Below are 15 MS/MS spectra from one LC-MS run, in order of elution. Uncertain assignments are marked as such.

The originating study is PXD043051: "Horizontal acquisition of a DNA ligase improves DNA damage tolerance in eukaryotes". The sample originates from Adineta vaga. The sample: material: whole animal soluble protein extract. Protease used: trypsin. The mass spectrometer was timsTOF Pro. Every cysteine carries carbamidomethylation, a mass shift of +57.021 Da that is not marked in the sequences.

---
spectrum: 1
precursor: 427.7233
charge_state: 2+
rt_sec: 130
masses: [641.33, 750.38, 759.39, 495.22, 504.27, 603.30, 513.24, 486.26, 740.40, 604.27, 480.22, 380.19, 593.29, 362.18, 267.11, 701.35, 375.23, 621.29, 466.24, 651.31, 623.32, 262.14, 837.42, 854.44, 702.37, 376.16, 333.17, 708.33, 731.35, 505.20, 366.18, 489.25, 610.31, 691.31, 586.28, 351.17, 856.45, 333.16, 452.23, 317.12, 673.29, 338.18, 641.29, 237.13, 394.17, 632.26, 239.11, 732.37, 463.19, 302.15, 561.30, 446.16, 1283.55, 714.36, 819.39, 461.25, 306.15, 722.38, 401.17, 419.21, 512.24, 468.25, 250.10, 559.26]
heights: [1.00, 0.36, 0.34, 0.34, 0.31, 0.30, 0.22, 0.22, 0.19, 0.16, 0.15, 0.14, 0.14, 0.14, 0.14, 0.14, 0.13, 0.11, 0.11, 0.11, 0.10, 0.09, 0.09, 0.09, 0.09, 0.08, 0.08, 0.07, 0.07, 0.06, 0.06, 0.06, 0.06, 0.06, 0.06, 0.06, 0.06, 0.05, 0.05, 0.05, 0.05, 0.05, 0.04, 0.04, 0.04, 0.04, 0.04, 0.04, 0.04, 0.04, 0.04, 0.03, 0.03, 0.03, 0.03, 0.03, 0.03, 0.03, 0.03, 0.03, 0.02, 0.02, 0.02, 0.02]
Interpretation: NVHELDK - 45% / NVHEIDK - 45%
Peak labels for the first candidate:
- 237.13: internal VH
- 239.11: internal HE-CO
- 262.14: y(2)
- 267.11: internal HE
- 333.17: b(3)-H2O
- 351.17: b(3)
- 362.18: y(6)-NH3 2+
- 366.18: internal VHE
- 375.23: y(3)
- 380.19: internal HEL
- 419.21: precursor-NH3 2+
- 452.23: a(4)
- 463.19: b(4)-NH3
- 480.22: b(4)
- 486.26: y(4)-H2O
- 495.22: internal HELD
- 504.27: y(4)
- 593.29: b(5)
- 623.32: y(5)-H2O
- 641.33: y(5)
- 691.31: b(6)-NH3
- 708.33: b(6)
- 722.38: y(6)-H2O
- 740.40: y(6)
- 854.44: precursor

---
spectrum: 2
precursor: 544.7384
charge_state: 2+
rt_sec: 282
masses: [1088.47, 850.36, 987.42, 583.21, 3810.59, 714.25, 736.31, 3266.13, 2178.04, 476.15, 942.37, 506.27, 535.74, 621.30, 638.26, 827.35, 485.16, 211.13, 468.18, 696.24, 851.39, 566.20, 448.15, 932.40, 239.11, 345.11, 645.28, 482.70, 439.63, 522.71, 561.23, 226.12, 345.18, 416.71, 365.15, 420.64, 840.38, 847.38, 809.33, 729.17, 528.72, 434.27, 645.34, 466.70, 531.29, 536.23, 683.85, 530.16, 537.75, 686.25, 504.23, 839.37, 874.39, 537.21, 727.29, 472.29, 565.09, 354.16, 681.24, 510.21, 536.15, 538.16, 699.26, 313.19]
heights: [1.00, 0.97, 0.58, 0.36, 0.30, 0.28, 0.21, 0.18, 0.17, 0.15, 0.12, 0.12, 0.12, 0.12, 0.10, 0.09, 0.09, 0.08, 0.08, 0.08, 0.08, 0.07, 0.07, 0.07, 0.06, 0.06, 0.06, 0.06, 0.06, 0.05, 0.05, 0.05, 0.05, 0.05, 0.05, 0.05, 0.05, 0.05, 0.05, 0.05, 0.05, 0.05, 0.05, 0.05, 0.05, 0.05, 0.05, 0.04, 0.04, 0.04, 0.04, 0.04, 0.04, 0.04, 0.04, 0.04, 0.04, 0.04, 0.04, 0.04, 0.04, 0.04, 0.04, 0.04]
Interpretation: THNDDMIDK - 95%
Formula: C43H69N13O18S; Calculated monoisotopic mass: 1087.4604 Da; Intensity explained: 60%; From protein: Transportin-3 (XAT740_LOCUS30260, A0A815FJH7); Position in protein: 356-364
Peak labels:
- 239.11: b(2)
- 345.11: internal NDD
- 468.18: b(4)
- 476.15: internal NDDM
- 506.27: y(4)
- 535.74: precursor-H2O 2+
- 536.23: precursor-NH3 2+
- 583.21: b(5)
- 686.25: a(6)
- 696.24: b(6)-H2O
- 714.25: b(6)
- 736.31: y(6)
- 809.33: b(7)-H2O
- 827.35: b(7)
- 850.36: y(7)
- 942.37: b(8)
- 987.42: y(8)
- 1088.47: precursor

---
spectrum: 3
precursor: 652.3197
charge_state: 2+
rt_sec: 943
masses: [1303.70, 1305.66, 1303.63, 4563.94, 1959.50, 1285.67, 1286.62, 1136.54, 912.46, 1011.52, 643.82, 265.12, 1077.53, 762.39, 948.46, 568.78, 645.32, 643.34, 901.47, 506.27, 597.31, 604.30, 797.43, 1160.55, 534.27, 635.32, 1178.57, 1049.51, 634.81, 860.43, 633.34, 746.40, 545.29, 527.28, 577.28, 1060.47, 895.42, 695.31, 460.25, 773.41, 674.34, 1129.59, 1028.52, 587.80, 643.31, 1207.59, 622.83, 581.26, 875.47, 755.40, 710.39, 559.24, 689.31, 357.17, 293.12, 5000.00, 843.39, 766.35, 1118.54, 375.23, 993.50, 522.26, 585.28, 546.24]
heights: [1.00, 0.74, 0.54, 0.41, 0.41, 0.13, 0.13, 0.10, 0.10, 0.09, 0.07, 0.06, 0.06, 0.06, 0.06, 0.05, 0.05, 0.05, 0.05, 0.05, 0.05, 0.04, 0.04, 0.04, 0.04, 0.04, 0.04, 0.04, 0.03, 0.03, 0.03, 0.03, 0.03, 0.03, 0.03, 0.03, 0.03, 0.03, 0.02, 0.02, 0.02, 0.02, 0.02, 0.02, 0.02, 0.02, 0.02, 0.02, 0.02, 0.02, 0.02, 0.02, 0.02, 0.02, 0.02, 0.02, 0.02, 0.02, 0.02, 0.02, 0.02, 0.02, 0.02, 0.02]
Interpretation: EYVDSLHQNAK - 90%
Formula: C56H86N16O20; Calculated monoisotopic mass: 1302.6204 Da; Intensity explained: 22%
Peak labels:
- 265.12: a(2)
- 293.12: b(2)
- 460.25: y(4)
- 506.27: y(9) 2+
- 587.80: y(10) 2+
- 597.31: y(5)
- 643.31: precursor-H2O 2+
- 643.82: precursor-NH3 2+
- 689.31: b(6)-H2O
- 710.39: y(6)
- 797.43: y(7)
- 895.42: y(8)-NH3
- 912.46: y(8)
- 993.50: y(9)-H2O
- 1011.52: y(9)
- 1303.63: precursor

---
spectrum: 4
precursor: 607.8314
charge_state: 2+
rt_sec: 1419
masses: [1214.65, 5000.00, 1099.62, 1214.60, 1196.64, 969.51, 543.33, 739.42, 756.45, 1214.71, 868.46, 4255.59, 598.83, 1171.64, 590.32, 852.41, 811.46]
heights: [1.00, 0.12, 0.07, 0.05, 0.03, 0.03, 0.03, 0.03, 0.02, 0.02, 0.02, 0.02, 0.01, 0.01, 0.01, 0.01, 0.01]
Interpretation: DITEGRPALSR - 90%
Formula: C50H87N17O18; Calculated monoisotopic mass: 1213.6415 Da; Intensity explained: 81%
Peak labels:
- 543.33: y(5)
- 598.83: precursor-H2O 2+
- 739.42: y(7)-NH3
- 756.45: y(7)
- 868.46: y(8)-NH3
- 969.51: y(9)-NH3
- 1099.62: y(10)
- 1214.65: precursor

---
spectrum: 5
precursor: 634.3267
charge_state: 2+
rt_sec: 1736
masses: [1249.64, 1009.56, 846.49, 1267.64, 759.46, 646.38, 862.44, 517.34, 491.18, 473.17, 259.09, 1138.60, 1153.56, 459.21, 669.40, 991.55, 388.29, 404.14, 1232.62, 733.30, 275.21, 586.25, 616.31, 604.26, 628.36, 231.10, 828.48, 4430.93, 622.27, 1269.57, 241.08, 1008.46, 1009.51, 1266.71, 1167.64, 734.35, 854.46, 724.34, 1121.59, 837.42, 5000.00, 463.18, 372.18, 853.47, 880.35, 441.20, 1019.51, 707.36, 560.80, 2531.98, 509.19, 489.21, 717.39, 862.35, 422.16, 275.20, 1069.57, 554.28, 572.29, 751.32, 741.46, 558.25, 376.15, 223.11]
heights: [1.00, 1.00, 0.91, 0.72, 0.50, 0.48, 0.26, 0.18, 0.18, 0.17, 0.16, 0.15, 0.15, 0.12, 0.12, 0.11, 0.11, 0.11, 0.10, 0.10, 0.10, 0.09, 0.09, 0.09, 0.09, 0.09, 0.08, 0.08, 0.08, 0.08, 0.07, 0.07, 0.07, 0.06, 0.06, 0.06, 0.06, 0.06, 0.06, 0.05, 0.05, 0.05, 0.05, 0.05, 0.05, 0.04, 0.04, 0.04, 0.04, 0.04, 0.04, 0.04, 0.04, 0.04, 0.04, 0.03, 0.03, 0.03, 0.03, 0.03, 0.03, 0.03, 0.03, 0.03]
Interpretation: DEYTLEEIKK - 95%
Formula: C56H90N12O21; Calculated monoisotopic mass: 1266.6343 Da; Intensity explained: 32%
Peak labels:
- 275.21: y(2)
- 372.18: internal LEE
- 388.29: y(3)
- 491.18: b(4)-H2O
- 509.19: b(4)
- 517.34: y(4)
- 604.26: b(5)-H2O
- 622.27: b(5)
- 628.36: y(5)-H2O
- 646.38: y(5)
- 733.30: b(6)-H2O
- 741.46: y(6)-H2O
- 751.32: b(6)
- 759.46: y(6)
- 862.35: b(7)-H2O
- 880.35: b(7)
- 1267.64: precursor

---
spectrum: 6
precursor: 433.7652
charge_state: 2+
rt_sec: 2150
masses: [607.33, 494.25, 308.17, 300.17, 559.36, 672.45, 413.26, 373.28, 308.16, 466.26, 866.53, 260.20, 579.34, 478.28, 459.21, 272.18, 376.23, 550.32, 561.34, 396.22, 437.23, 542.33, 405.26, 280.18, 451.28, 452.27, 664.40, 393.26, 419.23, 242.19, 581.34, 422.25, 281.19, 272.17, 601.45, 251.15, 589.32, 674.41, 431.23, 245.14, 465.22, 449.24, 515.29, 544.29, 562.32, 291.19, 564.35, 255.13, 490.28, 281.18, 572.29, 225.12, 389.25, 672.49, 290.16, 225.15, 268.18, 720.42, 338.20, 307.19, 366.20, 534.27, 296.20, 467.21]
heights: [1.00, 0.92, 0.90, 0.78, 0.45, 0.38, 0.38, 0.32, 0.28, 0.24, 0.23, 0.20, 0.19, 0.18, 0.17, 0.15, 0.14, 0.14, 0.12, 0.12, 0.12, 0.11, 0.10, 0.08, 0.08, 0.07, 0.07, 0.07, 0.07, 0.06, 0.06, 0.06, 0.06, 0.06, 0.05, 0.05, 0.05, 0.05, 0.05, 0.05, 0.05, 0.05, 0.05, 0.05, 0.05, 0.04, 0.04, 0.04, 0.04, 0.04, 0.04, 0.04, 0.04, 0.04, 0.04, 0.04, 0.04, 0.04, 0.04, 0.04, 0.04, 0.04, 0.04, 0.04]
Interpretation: GHIWLLK - 95%
Formula: C43H67N11O8; Calculated monoisotopic mass: 865.5174 Da; Intensity explained: 68%
Peak labels:
- 242.19: y(2)-H2O
- 251.15: internal HI
- 260.20: y(2)
- 272.18: internal IW-CO
- 280.18: y(4) 2+
- 290.16: b(3)-H2O
- 300.17: internal IW
- 308.17: b(3)
- 373.28: y(3)
- 405.26: y(6) 2+
- 413.26: internal IWL
- 466.26: a(4)
- 494.25: b(4)
- 542.33: y(4)-NH3
- 550.32: internal HIWL
- 559.36: y(4)
- 579.34: a(5)
- 589.32: b(5)-H2O
- 607.33: b(5)
- 672.45: y(5)
- 720.42: b(6)

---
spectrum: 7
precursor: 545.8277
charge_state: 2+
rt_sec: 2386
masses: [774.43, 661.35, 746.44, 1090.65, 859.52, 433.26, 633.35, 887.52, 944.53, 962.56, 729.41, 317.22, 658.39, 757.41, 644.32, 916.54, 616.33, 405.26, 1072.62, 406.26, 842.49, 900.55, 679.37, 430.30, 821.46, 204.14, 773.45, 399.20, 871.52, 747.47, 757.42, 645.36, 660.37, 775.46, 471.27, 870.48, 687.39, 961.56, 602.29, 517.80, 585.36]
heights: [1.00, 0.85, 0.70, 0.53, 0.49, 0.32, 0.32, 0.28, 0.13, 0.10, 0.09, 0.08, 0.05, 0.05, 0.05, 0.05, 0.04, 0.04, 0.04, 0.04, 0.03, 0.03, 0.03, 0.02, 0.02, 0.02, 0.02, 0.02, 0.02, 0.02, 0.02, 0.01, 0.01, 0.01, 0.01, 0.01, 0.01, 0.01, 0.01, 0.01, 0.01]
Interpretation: RLYPMLIGK - 95%
Formula: C51H87N13O11S; Calculated monoisotopic mass: 1089.6369 Da; Intensity explained: 89%
Peak labels:
- 204.14: y(2)
- 317.22: y(3)
- 405.26: a(3)
- 430.30: y(4)
- 433.26: b(3)
- 633.35: a(5)
- 644.32: b(5)-NH3
- 658.39: y(6)
- 661.35: b(5)
- 746.44: a(6)
- 757.41: b(6)-NH3
- 774.43: b(6)
- 821.46: y(7)
- 859.52: a(7)
- 887.52: b(7)
- 916.54: a(8)
- 944.53: b(8)
- 1090.65: precursor

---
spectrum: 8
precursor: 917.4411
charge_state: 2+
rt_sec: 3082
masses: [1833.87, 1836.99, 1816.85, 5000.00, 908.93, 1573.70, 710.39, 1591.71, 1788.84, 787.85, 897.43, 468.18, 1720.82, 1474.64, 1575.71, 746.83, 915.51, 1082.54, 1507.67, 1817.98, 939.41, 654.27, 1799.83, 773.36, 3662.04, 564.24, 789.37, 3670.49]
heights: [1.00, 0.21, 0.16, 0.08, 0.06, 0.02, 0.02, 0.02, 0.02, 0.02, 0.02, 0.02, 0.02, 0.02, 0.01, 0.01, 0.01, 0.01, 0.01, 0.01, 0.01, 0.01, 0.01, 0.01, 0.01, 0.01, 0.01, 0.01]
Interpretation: LCDDVLNTLRDDEQK - 45%
Peak labels:
- 908.93: precursor-NH3 2+
- 1833.87: precursor

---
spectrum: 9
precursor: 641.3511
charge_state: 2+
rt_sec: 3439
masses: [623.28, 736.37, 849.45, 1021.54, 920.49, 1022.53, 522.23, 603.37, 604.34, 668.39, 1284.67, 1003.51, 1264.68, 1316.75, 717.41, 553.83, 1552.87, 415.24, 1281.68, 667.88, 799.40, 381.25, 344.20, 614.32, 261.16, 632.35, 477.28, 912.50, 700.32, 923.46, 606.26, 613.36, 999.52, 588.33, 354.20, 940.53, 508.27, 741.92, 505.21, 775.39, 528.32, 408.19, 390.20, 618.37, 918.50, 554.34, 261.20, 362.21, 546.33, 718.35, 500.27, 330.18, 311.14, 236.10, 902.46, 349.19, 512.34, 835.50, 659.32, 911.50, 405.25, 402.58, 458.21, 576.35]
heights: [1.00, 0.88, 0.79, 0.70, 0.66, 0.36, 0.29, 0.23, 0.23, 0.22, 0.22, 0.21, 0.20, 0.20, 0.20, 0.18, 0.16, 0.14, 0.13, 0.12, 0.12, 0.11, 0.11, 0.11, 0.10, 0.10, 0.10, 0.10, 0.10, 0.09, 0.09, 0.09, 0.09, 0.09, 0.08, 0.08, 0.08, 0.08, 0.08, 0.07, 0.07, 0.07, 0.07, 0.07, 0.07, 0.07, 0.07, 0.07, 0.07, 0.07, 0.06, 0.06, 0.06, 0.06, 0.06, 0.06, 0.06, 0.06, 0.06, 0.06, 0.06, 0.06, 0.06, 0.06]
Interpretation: FLTALLTNCTK - 99%
Formula: C57H96N14O17S; Calculated monoisotopic mass: 1280.6799 Da; Intensity explained: 50%
Peak labels:
- 261.16: b(2)
- 344.20: b(3)-H2O
- 362.21: b(3)
- 408.19: y(3)
- 415.24: b(4)-H2O
- 505.21: y(4)-NH3
- 522.23: y(4)
- 528.32: b(5)-H2O
- 546.33: b(5)
- 606.26: y(5)-NH3
- 623.28: y(5)
- 632.35: precursor-H2O 2+
- 718.35: y(6)-H2O
- 736.37: y(6)
- 849.45: y(7)
- 920.49: y(8)
- 1021.54: y(9)

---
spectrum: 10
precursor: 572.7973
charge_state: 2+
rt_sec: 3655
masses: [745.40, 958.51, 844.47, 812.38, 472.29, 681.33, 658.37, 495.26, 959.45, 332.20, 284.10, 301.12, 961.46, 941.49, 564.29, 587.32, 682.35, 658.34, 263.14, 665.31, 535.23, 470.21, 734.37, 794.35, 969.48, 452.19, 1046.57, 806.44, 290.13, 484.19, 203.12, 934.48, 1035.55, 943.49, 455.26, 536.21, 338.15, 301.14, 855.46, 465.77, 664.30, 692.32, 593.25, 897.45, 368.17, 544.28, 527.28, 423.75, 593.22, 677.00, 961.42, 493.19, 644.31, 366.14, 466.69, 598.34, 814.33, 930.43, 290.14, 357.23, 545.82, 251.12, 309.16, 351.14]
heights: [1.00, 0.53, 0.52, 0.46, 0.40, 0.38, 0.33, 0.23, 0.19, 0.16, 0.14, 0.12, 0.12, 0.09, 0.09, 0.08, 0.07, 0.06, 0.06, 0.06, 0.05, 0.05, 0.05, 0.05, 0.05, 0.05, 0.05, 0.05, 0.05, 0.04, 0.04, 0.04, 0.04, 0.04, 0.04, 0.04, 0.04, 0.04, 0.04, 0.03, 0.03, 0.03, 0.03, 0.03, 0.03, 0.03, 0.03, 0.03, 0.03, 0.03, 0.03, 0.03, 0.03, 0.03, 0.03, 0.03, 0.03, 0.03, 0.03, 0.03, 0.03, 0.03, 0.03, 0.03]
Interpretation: WNVSWPTVR - 95%
Formula: C54H77N15O13; Calculated monoisotopic mass: 1143.5825 Da; Intensity explained: 48%
Peak labels:
- 284.10: b(2)-NH3
- 357.23: y(3)-H2O
- 455.26: y(4)-NH3
- 470.21: b(4)-NH3
- 472.29: y(4)
- 564.29: precursor-NH3 2+
- 658.37: y(5)
- 745.40: y(6)
- 844.47: y(7)
- 941.49: y(8)-NH3
- 958.51: y(8)

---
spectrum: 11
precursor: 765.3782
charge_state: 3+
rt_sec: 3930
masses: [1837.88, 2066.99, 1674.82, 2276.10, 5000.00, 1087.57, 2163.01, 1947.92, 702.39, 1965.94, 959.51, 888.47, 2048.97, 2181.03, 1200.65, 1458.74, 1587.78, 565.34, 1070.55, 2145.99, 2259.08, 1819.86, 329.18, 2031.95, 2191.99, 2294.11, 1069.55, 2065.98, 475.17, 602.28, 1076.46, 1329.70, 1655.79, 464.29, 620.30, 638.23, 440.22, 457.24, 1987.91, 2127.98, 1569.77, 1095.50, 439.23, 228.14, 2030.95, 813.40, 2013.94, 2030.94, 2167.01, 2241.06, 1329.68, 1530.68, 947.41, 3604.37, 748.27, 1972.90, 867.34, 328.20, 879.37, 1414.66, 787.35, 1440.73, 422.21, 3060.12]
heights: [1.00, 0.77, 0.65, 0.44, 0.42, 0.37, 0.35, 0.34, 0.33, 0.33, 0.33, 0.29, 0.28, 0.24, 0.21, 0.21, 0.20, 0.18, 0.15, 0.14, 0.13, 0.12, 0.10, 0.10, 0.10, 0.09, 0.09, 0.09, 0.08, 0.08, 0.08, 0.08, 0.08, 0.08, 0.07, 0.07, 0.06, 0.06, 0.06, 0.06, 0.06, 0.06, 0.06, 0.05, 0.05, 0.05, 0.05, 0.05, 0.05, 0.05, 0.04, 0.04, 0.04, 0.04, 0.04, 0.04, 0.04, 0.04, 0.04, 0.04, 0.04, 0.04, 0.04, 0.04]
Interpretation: LNTQYTEEEIQAWHSGFLK - 90%
Formula: C104H152N26O33; Calculated monoisotopic mass: 2293.1015 Da; Intensity explained: 47%
Peak labels:
- 228.14: b(2)
- 329.18: b(3)
- 439.23: b(4)-H2O
- 440.22: b(4)-NH3
- 457.24: b(4)
- 464.29: y(4)
- 620.30: b(5)
- 1674.82: y(14)
- 1819.86: y(15)-H2O
- 1837.88: y(15)
- 1947.92: y(16)-H2O
- 1965.94: y(16)
- 2048.97: y(17)-H2O
- 2066.99: y(17)
- 2163.01: y(18)-H2O
- 2181.03: y(18)
- 2294.11: precursor

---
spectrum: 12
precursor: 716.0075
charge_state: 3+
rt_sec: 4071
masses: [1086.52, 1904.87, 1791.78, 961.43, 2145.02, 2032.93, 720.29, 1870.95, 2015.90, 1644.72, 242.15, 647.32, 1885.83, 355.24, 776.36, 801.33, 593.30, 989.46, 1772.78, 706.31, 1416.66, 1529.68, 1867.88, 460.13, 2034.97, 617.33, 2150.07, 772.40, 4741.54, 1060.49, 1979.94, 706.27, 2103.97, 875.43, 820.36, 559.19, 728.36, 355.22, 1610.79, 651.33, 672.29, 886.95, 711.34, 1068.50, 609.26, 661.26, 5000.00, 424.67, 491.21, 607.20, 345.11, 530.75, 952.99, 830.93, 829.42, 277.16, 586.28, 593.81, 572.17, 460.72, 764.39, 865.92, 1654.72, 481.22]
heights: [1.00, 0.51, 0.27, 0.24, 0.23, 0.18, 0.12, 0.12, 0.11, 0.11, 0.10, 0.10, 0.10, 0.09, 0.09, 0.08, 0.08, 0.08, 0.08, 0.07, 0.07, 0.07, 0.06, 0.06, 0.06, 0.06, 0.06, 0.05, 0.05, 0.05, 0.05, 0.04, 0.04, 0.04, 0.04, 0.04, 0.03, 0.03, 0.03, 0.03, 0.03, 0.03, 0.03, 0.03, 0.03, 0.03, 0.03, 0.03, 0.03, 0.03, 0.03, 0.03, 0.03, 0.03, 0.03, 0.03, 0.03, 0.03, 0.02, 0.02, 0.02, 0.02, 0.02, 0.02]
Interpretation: IQLFDDNEAPNVEEHFTK - 80%
Peak labels:
- 242.15: b(2)
- 345.11: internal DDN
- 355.24: b(3)
- 491.21: internal LFDD
- 586.28: y(10) 2+
- 617.33: b(5)
- 706.31: internal PNVEEH
- 1529.68: y(13)
- 1644.72: y(14)
- 1791.78: y(15)
- 1904.87: y(16)
- 2015.90: y(17)-NH3
- 2032.93: y(17)

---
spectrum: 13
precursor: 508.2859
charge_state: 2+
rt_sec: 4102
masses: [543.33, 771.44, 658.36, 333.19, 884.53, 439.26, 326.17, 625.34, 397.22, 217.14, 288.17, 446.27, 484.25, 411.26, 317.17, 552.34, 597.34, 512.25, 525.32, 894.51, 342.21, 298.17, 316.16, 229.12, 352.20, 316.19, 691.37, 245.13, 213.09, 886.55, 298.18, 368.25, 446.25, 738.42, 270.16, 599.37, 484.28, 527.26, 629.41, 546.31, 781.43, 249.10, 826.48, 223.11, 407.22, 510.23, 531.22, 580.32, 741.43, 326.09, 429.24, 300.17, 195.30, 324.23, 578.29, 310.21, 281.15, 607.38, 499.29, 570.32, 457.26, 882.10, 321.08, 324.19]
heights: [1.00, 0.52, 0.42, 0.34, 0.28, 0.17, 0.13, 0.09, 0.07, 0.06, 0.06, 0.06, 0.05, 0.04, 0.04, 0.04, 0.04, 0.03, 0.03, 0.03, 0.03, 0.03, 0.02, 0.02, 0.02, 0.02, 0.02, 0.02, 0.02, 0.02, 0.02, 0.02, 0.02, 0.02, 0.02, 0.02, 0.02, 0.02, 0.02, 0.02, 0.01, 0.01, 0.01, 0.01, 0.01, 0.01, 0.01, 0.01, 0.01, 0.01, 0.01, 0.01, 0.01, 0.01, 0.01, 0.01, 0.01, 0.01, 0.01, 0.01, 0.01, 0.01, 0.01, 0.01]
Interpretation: MLIDPIWK - 95%
Formula: C49H78N10O11S; Calculated monoisotopic mass: 1014.5572 Da; Intensity explained: 78%
Peak labels:
- 213.09: internal DP
- 217.14: a(2)
- 229.12: internal ID
- 245.13: b(2)
- 300.17: internal IW
- 316.16: y(2)-NH3
- 326.17: internal IDP
- 333.19: y(2)
- 342.21: internal LID
- 397.22: internal PIW
- 439.26: internal LIDP
- 446.27: y(3)
- 512.25: internal DPIW
- 525.32: y(4)-H2O
- 543.33: y(4)
- 658.36: y(5)
- 771.44: y(6)
- 884.53: y(7)

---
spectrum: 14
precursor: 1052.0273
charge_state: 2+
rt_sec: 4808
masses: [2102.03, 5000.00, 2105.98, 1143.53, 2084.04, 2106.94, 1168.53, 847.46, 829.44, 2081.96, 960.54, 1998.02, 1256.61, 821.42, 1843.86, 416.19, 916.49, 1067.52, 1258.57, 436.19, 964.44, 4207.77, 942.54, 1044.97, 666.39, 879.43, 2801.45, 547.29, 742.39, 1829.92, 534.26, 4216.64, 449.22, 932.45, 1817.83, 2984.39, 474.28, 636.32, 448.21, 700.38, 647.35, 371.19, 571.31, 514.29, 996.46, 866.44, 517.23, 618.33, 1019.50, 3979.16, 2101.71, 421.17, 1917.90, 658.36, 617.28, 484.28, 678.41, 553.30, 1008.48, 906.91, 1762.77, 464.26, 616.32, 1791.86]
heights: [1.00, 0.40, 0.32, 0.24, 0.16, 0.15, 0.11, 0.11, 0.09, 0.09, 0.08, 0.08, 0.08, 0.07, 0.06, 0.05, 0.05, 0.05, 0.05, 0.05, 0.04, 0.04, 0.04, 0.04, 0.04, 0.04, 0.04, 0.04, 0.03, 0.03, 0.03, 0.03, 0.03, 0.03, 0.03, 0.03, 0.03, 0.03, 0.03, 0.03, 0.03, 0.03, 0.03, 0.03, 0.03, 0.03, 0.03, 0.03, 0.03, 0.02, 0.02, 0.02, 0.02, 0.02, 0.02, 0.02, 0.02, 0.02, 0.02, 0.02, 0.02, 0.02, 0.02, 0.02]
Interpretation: QYEILTVLPPDEDAQPFK - 80%
Peak labels:
- 421.17: b(3)
- 517.23: b(4)-NH3
- 534.26: b(4)
- 647.35: b(5)
- 829.44: b(7)-H2O
- 847.46: b(7)
- 942.54: b(8)-H2O
- 960.54: b(8)
- 1143.53: y(10)
- 1256.61: y(11)

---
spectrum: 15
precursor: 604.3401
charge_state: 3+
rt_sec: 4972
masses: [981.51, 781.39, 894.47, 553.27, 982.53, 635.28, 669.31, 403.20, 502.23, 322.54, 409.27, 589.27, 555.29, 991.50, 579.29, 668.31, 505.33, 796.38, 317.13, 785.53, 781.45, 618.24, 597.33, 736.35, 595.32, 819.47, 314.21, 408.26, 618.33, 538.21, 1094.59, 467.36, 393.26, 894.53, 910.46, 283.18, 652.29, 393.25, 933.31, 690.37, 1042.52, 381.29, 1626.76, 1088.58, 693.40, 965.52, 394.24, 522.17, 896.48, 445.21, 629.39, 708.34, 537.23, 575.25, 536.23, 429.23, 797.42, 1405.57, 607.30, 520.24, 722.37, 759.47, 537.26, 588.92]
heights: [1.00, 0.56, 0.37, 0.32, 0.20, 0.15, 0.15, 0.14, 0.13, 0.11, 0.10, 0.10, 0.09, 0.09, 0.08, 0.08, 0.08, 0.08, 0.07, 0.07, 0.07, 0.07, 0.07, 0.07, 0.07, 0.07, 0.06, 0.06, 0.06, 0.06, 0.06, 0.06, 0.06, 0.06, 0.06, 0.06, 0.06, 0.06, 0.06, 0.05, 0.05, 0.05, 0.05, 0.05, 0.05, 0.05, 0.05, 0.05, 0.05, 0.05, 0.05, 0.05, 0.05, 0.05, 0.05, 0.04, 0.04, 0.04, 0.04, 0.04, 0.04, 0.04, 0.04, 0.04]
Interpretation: none found